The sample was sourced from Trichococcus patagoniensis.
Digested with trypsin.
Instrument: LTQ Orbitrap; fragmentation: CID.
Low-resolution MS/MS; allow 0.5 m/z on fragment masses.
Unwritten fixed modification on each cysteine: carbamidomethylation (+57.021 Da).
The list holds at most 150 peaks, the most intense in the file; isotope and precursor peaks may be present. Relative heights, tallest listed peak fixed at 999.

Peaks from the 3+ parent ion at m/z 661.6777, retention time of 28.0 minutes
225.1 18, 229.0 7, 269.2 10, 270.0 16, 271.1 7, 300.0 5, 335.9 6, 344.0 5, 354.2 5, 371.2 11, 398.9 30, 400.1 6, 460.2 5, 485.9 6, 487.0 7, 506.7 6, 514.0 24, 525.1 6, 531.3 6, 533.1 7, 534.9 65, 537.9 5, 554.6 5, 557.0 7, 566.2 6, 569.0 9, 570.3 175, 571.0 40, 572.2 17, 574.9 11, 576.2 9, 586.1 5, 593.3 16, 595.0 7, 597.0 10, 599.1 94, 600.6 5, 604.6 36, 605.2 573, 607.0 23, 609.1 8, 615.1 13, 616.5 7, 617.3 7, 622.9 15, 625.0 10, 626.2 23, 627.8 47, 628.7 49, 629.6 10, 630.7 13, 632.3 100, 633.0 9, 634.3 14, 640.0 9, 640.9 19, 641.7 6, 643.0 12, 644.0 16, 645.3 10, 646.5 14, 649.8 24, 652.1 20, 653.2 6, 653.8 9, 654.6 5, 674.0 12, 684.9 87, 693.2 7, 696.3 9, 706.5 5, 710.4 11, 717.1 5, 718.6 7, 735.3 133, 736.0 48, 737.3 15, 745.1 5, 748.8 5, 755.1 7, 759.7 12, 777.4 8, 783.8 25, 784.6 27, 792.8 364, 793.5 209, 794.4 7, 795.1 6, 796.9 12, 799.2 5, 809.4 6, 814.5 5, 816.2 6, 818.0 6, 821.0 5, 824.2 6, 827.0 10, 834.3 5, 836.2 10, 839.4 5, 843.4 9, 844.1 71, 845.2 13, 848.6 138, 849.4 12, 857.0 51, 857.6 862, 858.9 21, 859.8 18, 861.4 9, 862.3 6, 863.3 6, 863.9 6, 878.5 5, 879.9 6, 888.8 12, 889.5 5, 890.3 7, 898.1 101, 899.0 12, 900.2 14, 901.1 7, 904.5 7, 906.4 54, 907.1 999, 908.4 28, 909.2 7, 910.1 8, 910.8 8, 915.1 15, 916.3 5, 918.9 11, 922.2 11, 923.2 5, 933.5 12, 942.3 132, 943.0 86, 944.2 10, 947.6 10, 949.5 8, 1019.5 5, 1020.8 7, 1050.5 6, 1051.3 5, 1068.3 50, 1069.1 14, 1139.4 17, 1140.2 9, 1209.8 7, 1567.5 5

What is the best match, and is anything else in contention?
#1 VAVEDTNDAPAYHIQVIK, 99%

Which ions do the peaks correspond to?
1068.3  y9
534.9  y9++
570.3  y10++
627.8  y11++
684.9  y12++
735.3  y13++
792.8  y14++
857.6  y15++
907.1  y16++
605.2  y16+++
942.3  y17++
628.7  y17+++
398.9  b4
514.0  b5
844.1  b8
783.8  y14-H2O++
599.1  y16-H2O+++ or y16-NH3+++
848.6  y15-H2O++ or y15-NH3++
845.2  b8 iso1
1069.1  y9 iso1